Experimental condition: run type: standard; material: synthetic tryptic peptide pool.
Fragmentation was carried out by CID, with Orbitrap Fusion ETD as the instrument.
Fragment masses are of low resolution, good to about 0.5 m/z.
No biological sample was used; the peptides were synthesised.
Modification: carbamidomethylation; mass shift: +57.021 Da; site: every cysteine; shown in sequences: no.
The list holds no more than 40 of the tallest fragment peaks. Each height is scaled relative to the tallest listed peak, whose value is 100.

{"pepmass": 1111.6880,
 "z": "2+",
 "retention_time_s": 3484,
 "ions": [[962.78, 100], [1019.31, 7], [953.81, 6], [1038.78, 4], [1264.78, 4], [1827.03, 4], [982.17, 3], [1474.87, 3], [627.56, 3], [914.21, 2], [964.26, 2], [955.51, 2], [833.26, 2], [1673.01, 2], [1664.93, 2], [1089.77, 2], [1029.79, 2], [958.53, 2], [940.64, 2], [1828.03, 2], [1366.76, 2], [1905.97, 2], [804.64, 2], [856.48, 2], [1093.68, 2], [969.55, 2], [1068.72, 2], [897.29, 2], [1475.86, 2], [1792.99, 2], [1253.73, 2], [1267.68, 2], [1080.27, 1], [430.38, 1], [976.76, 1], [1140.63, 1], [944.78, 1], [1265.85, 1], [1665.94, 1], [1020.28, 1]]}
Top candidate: GKLPPGPTPLPVIGNILQIGIK - 99%
Modifications: none; Molecular formula: C105H180N26O26; Theoretical neutral mass: 2221.3562 Da; Explained intensity: 75%; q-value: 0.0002; Residues whose order the peaks leave open: G1-K2, P5-G6, P7-T8, P9-L10, P11-I13, G14-L17, I19-G20, I21-K22
Fragment matches: 955.51 -> y9; 1264.78 -> y12; 1474.87 -> y14; 1673.01 -> y16; 1827.03 -> y18; 914.21 -> y18^2; 962.78 -> y19^2; 1019.31 -> y20^2; 958.53 -> b10; 1267.68 -> b13; 1664.93 -> b17; 1792.99 -> b18; 982.17 -> b20^2; 1265.85 -> y12 M+1; 1475.86 -> y14 M+1; 1665.94 -> b17 M+1; 1828.03 -> y18 M+1